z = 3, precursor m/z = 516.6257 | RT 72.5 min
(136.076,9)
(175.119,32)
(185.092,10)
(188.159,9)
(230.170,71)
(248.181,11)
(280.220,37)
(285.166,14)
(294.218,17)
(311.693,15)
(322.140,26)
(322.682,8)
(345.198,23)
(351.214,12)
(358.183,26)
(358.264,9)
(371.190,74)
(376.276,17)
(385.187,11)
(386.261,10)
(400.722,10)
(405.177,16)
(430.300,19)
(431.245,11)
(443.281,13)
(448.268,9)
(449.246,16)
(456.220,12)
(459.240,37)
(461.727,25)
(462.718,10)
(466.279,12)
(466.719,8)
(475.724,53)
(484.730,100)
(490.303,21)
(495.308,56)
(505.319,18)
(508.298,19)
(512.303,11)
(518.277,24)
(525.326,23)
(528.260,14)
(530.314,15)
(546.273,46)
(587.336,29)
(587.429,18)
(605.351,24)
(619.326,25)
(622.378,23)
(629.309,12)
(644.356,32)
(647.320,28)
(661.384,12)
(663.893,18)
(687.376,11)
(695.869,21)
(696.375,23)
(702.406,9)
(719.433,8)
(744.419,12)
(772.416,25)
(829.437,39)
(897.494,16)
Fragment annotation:
175.119,y1
525.326,y4
622.378,y5
311.693,y5++
719.433,y6
386.261,b2
443.281,b3
530.314,b4
587.336,b5
644.356,b6
772.416,b7
829.437,b8
687.376,b13++
508.298,y4-NH3
605.351,y5-NH3
702.406,y6-NH3
512.303,b4-H2O
358.264,a2
744.419,a7
351.214,internal-PPR
448.268,internal-PPPR
230.170,tag ion
Call: [TMT6plex]-GVGSGGQGPPPPRR (prob. 99%)
Modified residues: a TMT 6/10/11-plex tag on the N-terminus; Molecular formula: C63[13C]4H111N22[15N]O19; Calculated mass: 1546.8531 Da; Bonds covered: 10 of 13; Protein match: Protein PRRC2A (PRRC2A, P48634); Residues: 905-918; Organism: Homo sapiens; Order not shown by the fragments: G1-V2, P11-R13

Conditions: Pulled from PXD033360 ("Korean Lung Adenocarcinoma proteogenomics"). The sample derives from Homo sapiens. Recorded for this sample: material: lung tissue; clinical group: never-smoker lung adenocarcinoma without EGFR or ALK alteration; extract: tryptic peptides, high-pH reversed-phase fraction, global proteome; fraction: 9. For digestion, trypsin was used. Which instrument and fragmentation? Q Exactive and HCD.